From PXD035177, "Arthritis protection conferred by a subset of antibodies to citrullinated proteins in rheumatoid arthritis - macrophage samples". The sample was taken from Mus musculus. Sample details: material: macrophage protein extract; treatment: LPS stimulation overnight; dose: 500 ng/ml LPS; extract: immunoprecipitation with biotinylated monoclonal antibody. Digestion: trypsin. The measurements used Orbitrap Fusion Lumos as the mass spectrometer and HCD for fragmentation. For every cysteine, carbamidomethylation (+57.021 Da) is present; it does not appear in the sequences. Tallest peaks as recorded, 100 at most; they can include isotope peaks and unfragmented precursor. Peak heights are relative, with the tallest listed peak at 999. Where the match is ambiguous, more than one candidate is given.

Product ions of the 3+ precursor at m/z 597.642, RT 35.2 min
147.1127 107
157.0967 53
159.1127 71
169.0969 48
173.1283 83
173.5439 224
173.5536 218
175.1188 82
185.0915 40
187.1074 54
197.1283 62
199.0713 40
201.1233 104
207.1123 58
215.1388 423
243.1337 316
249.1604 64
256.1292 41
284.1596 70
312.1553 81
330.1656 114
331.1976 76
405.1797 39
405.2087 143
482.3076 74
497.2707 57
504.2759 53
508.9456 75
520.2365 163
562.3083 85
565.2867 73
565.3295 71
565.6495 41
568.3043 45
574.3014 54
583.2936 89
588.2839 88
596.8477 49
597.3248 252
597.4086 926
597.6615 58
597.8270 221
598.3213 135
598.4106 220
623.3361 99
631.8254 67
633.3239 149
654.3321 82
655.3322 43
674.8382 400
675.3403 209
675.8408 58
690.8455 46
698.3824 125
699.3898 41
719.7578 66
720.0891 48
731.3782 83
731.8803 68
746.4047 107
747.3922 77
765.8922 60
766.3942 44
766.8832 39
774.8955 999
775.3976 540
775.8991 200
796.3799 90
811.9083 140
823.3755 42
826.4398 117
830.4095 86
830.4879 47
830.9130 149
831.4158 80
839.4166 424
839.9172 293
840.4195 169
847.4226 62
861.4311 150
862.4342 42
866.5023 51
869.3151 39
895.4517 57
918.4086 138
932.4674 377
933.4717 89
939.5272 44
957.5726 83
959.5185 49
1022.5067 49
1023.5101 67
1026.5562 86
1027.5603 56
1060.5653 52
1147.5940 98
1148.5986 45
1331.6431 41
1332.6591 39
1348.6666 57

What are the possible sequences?
1) IESISNSKADLIDTER	0.99

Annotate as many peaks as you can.
y14 2+ 774.90
y14 2+ isotope 775.40
y15 2+ 839.42
a2 215.14
y12 2+ 674.84
y8 932.47
b2 243.13
y15 2+ isotope 839.92
y12 2+ isotope 675.34
y14 2+ 2nd isotope 775.90
y15 2+ 2nd isotope 840.42
y4 520.24
y7 861.43
y15-H2O 2+ isotope 830.91
y5 633.32
y3 405.21
b3 330.17
y6 746.40
internal-SI 201.12
y10 1147.59
y8 isotope 933.47
y15-H2O 2+ 830.41
internal-SI-CO 173.13
y13 2+ 731.38
y1 175.12
b3-H2O 312.16
y15-H2O 2+ 2nd isotope 831.42
y13 2+ isotope 731.88
y14-H2O 2+ 765.89
y12 2+ 2nd isotope 675.84
y12 1348.67
y10 2+ 574.30
y9 1060.57
y10 isotope 1148.60
y14-H2O 2+ isotope 766.39
y7 isotope 862.43
y12-NH3 1331.64

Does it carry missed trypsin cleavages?
The missed-cleavage count is 1, with no cut after K8.

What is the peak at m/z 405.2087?
m/z 405.2087 represents y3, namely the last 3 residues (TER), charge 1+.

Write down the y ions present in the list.
y1, y3, y4, y5, y6, y7, y8, y9, y10, y12, y13, y14 and y15.